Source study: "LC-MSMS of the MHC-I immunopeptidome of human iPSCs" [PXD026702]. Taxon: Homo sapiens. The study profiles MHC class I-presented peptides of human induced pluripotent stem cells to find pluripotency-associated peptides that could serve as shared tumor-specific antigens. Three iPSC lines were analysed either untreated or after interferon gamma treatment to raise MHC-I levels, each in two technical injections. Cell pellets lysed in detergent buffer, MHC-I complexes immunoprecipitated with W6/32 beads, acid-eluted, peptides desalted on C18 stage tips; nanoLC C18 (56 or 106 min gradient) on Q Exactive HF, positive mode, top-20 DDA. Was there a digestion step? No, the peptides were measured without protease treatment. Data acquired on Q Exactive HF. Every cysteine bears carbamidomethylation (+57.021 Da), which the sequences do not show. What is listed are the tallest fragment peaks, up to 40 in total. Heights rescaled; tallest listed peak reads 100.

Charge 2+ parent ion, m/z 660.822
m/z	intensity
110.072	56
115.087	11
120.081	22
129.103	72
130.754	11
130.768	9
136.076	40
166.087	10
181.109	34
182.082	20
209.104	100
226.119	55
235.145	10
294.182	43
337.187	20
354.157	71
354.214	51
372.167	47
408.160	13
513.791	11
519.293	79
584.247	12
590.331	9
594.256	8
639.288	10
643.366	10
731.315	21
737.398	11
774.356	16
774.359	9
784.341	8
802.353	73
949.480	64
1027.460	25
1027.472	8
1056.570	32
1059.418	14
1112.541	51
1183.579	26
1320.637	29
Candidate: HAYPDFAPQKF
Estimated probability: 99%
Bonds covered: 8 of 10
Protein: Zinc fingers and homeoboxes protein 2 (ZHX2, Q9Y6X8)
Position in protein: 523-533
Order not fixed by the main ion series: P4-D5, P8-Q9
Labelled peaks:
209.104  b2
519.293  y4
802.353  b7
354.157  b3-H2O
949.480  y8
110.072  immonium H
226.119  int. PQ
1112.541  y9
354.214  int. PQK
372.167  b3
294.182  y2
136.076  immonium Y
181.109  a2
1320.637  precursor
1183.579  y10
1027.460  b9
120.081  immonium F
731.315  b6
584.247  b5
737.398  y6
166.087  y1
774.359  a7
590.331  y5
784.341  b7-H2O